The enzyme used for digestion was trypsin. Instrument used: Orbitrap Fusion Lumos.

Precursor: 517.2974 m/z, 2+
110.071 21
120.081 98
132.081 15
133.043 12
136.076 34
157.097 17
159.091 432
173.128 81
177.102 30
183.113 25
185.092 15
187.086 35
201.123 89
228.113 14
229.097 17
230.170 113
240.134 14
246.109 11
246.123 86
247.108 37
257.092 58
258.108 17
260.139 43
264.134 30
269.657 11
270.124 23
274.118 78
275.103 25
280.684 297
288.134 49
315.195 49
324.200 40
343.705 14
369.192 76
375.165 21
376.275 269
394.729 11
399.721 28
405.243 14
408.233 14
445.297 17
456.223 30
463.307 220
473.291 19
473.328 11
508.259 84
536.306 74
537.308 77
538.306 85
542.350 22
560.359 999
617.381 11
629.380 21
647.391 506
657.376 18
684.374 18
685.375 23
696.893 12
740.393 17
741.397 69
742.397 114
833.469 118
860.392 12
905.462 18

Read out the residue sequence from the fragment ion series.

Precursor (2+) at m/z 517.2974: neutral mass 1032.580 Da.

From a start of water plus a proton (19.018), the y ions read from the C-terminal end:
y1 376.275: +357.257 = K(+229.16)
y2 463.307: +87.032 = S
y3 560.359: +97.052 = P
y4 647.391: +87.032 = S
y5 833.469: +186.078 = W
Mass difference, last y ion to MH+: 200.12 = maybe L/I + S, or T + V; order not shown

Putting the steps together: [200.12]WSPSK[TMT6plex]. This is not a full sequence.

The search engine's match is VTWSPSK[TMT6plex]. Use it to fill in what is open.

200.12: VT, 200.116 by calculation
Whole peptide: calculated 1032.581 Da, measured 1032.580.

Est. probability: 0.99
Peaks accounted for:
SP-CO internal 157.097
W immonium 159.091
a2 173.128
b2-H2O 183.113
SP internal 185.092
b2 201.123
intact tag 230.170
WS-CO internal 246.123
TW-CO internal 260.139
TW-H2O internal 270.124
WS internal 274.118
TW internal 288.134
y4-H2O++ 315.195
y4++ 324.200
b3-H2O 369.192
TWS internal 375.165
y1 376.275
y5-H2O++ 408.233
y2-H2O 445.297
b4-H2O 456.223
y2 463.307
y3-H2O 542.350
y3 560.359
y4-H2O 629.380
y4 647.391
y5 833.469